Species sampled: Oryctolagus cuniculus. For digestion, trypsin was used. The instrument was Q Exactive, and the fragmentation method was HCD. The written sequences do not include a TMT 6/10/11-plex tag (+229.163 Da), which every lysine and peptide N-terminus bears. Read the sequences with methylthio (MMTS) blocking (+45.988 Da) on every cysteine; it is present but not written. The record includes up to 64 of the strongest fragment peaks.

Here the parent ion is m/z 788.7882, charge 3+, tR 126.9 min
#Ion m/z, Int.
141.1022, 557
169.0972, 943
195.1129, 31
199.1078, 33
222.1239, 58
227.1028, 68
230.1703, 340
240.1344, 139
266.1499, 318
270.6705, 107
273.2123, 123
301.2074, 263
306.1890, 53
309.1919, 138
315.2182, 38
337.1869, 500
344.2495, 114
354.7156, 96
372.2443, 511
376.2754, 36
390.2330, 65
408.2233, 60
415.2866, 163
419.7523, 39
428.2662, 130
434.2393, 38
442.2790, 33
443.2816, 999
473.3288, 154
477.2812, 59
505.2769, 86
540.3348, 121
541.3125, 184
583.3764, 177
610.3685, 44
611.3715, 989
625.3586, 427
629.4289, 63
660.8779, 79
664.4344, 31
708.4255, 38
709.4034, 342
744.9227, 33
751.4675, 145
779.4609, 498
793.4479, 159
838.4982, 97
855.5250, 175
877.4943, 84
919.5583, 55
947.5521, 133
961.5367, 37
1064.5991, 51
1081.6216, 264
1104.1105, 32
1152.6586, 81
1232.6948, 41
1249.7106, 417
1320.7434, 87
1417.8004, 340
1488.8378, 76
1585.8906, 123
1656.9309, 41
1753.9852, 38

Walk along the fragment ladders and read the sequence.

Precursor m/z 788.7882, charge 3+, neutral mass 2363.343 Da.

From the C-terminus, the y series, with water plus one proton (19.018) as its origin:
y1 376.2754: +357.2576 = K(+229.16)
y2 473.3288: +97.0534 = P
y3 629.4289: +156.1001 = R
y5 855.5250: +226.0961 = tentatively E + P, order unknown
y7 1081.6216: +226.0966 = tentatively E + P, order unknown
y8 1152.6586: +71.0370 = A
y9 1249.7106: +97.0520 = P
y10 1320.7434: +71.0328 = A
y11 1417.8004: +97.0570 = P
y12 1488.8378: +71.0374 = A
y13 1585.8906: +97.0528 = P
y14 1656.9309: +71.0403 = A
y15 1753.9852: +97.0543 = P
From the final y ion to the whole peptide (MH+): 610.36 = a gap of unknown composition

Reading the b ions from the N-terminus, with a proton (1.007) as the start:
b1 301.2074: +300.2001 = A with the terminal +229.16
b2 372.2443: +71.0369 = A
b3 443.2816: +71.0373 = A
b4 540.3348: +97.0532 = P
b5 611.3715: +71.0367 = A
b6 708.4255: +97.0540 = P
b7 779.4609: +71.0354 = A
b9 947.5521: +168.0912 = tentatively A + P, order unknown

These steps get as far as AAAPAPAPAPAPA<gap 226.0966><gap 226.0961>RPK, leaving the gaps open.

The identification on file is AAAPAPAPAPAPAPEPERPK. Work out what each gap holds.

- PE: calculated 226.095, observed 226.0966
- PE: calculated 226.095, observed 226.0961
Its calculated mass is 2363.337 Da, and the precursor gives 2363.343.

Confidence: high, 99%
Fragment matches: {"141.1022": "internal-AP-CO", "169.0972": "internal-AP", "199.1078": "internal-PE-CO", "227.1028": "internal-PE", "230.1703": "intact tag", "240.1344": "internal-AAP", "266.1499": "internal-PAP", "273.2123": "a1", "301.2074": "b1", "315.2182": "y3++", "337.1869": "internal-APAP", "344.2495": "a2", "372.2443": "b2", "376.2754": "y1", "415.2866": "a3", "419.7523": "y5-NH3++", "428.2662": "y5++", "434.2393": "internal-PAPAP", "443.2816": "b3", "473.3288": "y2", "505.2769": "internal-PAPAPA", "540.3348": "b4", "541.3125": "y7++", "583.3764": "a5", "611.3715": "b5", "625.3586": "y9++", "629.4289": "y3", "660.8779": "y10++", "708.4255": "b6", "709.4034": "y11++", "744.9227": "y12++", "751.4675": "a7", "779.4609": "b7", "793.4479": "y13++", "838.4982": "y5-NH3", "855.5250": "y5", "877.4943": "y15++", "919.5583": "a9", "947.5521": "b9", "961.5367": "y17++", "1064.5991": "y7-NH3", "1081.6216": "y7", "1152.6586": "y8", "1232.6948": "y9-NH3", "1249.7106": "y9", "1320.7434": "y10", "1417.8004": "y11", "1488.8378": "y12", "1585.8906": "y13", "1656.9309": "y14", "1753.9852": "y15"}